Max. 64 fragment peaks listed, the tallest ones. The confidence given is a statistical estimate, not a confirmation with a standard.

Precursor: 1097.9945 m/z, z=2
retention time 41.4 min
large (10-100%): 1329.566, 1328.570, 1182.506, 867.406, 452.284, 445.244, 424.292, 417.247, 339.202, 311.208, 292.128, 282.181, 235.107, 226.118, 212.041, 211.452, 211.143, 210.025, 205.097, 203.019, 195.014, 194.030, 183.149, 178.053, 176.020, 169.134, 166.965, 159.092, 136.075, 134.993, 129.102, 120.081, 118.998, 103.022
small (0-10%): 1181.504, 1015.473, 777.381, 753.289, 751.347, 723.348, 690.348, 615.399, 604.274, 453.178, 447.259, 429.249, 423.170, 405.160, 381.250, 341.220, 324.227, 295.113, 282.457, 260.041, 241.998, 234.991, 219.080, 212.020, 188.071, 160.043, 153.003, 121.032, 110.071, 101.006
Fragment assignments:
205.097: y1
292.128: y2
423.170: y3
867.406: y7
604.274: b5
751.347: b6
1181.504: b10
1328.570: b11
405.160: y3-H2O
723.348: a6
120.081: imm F
136.075: imm Y
159.092: imm W
1182.506: b10 13C
1329.566: b11 13C
Candidate sequences: {"LSC(cam)KDFDSEVFPIAYMSW": "90%"}
Monoisotopic mass: 2193.9751 Da
Protein: Immunoglobulin heavy variable V15-2 (Ighv15-2, A0A0A6YX72)
Position in protein: 39-56
Organism: Mus musculus
Neutral mass: 2193.974 Da
Termini: one end was not made by the enzyme

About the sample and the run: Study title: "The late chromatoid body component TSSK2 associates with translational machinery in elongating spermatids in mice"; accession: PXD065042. Organism: Mus musculus. Conditions of this sample: strain: C57BL/6; material: testis lysate; treatment: anti-TSSK2 immunoprecipitation; extract: co-immunoprecipitation on Protein G beads. Digested with trypsin. Spectra from Q Exactive HF, fragmentation method HCD.